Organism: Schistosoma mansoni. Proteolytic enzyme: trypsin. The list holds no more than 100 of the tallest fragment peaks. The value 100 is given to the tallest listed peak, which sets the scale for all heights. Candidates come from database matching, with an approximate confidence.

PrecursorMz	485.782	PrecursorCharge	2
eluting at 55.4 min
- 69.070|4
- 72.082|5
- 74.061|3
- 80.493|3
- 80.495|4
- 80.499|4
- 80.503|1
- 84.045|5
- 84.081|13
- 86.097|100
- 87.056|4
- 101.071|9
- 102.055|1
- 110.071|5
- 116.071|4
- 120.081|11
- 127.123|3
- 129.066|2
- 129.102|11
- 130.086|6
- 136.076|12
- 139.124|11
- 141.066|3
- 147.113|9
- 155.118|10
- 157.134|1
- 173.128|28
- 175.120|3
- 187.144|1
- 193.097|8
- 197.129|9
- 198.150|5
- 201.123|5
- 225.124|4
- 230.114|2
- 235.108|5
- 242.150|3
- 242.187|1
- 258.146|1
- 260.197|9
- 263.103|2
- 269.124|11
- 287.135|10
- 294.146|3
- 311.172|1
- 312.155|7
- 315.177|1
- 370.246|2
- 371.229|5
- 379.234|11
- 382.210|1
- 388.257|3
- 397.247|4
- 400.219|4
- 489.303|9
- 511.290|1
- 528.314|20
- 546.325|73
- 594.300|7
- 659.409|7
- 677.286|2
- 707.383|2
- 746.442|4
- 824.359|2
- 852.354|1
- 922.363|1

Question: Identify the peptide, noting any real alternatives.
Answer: (-17.03)-QLSIGTQLK (0.99)

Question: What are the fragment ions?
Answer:
imm. T	74.061
a1	84.045
imm. K-NH3	84.081
imm. L/I	86.097
imm. Q	101.071
y1-H2O	129.102
y1-NH3	130.086
y1	147.113
internal LS-CO	173.128
a2	197.129
internal LS	201.123
b2	225.124
internal TQ	230.114
internal QL	242.150
y2-H2O	242.187
internal SIG	258.146
y2	260.197
internal GTQ-H2O	269.124
internal GTQ	287.135
b3-H2O	294.146
b3	312.155
y3-H2O	370.246
y3-NH3	371.229
y3	388.257
internal IGTQ	400.219
y4	489.303
y5-H2O	528.314
y5	546.325
y6	659.409
y7	746.442

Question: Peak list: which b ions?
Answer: b2 and b3.

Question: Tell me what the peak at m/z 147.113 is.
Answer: What appears at m/z 147.113 is y1, namely the last residue (K), charge 1+.